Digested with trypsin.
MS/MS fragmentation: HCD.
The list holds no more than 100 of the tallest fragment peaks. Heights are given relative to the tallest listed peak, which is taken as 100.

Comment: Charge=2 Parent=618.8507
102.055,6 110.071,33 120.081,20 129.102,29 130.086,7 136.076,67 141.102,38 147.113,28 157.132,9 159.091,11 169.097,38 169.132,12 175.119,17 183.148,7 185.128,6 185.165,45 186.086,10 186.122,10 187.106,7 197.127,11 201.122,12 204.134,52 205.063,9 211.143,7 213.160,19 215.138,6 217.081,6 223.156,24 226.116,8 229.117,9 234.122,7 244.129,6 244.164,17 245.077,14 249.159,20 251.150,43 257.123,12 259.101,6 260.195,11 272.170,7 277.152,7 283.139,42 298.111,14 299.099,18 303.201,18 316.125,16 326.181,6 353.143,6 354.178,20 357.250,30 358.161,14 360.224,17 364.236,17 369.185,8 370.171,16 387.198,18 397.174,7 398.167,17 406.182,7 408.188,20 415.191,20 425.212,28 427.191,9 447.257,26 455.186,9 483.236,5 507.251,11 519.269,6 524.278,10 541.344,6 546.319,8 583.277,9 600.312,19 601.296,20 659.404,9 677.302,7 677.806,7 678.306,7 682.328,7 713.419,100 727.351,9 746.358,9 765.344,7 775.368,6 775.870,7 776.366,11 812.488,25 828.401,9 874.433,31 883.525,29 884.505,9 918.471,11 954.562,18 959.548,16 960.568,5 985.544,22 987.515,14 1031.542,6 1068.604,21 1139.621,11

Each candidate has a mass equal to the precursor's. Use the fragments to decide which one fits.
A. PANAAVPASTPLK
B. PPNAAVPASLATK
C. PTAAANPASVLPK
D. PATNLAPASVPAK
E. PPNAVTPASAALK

Chosen: A (PANAAVPASTPLK). b and y ions matched: 13 for A, 2 for B, 4 for C, 4 for D and 3 for E.

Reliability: very high, 99%
Assignments: 713.419 (y7) | 283.139 (b3) | 169.097 (b2) | 141.102 (a2) | 357.250 (y3) | 883.525 (y9) | 129.102 (y1-H2O) | 425.212 (b5) | 147.113 (y1) | 812.488 (y8) | 1068.604 (y11) | 354.178 (b4) | 408.188 (b5-NH3) | 954.562 (y10) | 257.123 (internal ANA) | 260.195 (y2) | 507.251 (b6-NH3) | 524.278 (b6) | 130.086 (y1-NH3) | 326.181 (a4)